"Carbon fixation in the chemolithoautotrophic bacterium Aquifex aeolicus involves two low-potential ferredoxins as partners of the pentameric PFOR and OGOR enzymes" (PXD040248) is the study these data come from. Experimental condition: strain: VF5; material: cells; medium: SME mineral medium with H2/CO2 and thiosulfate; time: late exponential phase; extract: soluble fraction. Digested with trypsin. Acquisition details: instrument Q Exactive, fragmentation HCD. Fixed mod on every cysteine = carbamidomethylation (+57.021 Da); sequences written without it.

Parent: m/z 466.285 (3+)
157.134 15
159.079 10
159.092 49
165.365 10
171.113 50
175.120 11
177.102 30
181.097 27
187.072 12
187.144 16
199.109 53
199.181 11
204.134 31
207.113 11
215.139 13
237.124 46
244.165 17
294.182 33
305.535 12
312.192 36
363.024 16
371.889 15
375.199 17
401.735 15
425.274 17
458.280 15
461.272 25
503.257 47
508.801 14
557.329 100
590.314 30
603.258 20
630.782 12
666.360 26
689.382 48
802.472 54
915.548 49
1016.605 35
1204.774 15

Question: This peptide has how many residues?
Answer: It contains 13 residues.

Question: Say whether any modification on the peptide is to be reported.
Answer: Modifications to report: none.

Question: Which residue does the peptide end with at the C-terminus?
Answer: Lysine, written K.

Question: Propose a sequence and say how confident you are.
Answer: LGIPTILVEKEGK
Certainty: near certain, 99%

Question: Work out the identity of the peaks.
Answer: {"y2": 204.134, "y4": 461.272, "y5": 590.314, "y6": 689.382, "y7": 802.472, "y7^2": 401.735, "y8": 915.548, "y8^2": 458.280, "y9": 1016.605, "y9^2": 508.801, "y10^2": 557.329, "y10^3": 371.889, "b2": 171.113, "internal-PT-H2O": 181.097, "internal-EG": 187.072, "internal-TI-CO": 187.144, "internal-PT": 199.109, "internal-TI": 215.139, "internal-IPT-H2O": 294.182, "internal-IPT": 312.192, "internal-IPTI": 425.274}